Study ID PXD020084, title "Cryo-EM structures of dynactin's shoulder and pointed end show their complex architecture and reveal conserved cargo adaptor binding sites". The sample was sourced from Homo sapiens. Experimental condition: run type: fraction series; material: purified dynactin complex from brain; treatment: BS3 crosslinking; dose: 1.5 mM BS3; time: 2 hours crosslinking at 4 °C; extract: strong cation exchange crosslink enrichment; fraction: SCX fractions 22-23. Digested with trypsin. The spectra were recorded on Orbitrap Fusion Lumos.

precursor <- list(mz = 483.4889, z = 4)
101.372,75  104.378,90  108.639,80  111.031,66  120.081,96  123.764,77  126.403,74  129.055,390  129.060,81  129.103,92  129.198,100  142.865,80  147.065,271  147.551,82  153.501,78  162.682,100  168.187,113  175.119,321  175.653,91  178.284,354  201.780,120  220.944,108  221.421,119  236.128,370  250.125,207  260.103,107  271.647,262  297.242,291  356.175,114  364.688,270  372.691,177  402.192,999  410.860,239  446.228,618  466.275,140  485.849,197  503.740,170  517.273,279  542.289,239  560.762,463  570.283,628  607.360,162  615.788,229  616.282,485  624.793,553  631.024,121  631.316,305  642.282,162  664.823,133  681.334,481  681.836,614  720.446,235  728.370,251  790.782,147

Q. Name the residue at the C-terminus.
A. Arginine [R].

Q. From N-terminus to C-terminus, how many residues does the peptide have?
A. Number of residues: 15.

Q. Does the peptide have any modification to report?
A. No modification to report.

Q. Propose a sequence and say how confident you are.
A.
1) MRNPAIQNDFSYYRR (prob. 99%)

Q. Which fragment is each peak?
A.
402.192: b3
570.283: b5
446.228: y6^2+
681.836: y10^2+ isotope
624.793: y9^2+
616.282: y9-17^2+
681.334: y10^2+
560.762: y8^2+
175.119: y1
542.289: a5
615.788: y9-18^2+
250.125: b4^2+
372.691: y5^2+
503.740: y7^2+
120.081: Imm-F